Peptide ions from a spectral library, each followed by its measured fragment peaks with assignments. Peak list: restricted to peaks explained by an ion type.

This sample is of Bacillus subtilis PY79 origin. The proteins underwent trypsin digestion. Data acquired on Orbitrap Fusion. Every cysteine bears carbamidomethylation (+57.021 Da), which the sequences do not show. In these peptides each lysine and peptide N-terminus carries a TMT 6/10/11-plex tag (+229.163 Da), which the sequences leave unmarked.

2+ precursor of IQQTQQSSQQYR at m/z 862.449
101.071 8 immonium Q
136.076 5 immonium Y
158.092 9 y1-NH3
175.119 23 y1
230.171 100 whole tag
315.261 41 a1
321.157 7 y2-NH3
338.184 4 y2
343.256 47 b1
344.157 3 QQS internal
443.319 4 a2
449.217 4 y3-NH3
471.315 32 b2
571.382 7 a3
599.376 19 b3
672.430 4 a4
681.338 6 y5
700.426 10 b4
768.372 10 y6
800.483 6 a5
828.485 16 b5
896.428 8 y7
956.541 11 b6
1024.486 10 y8
1125.533 11 y9
1126.536 13 y9 iso1
1253.604 4 y10
1364.633 16 y11-NH3
1381.657 11 y11
Reliability: 0.99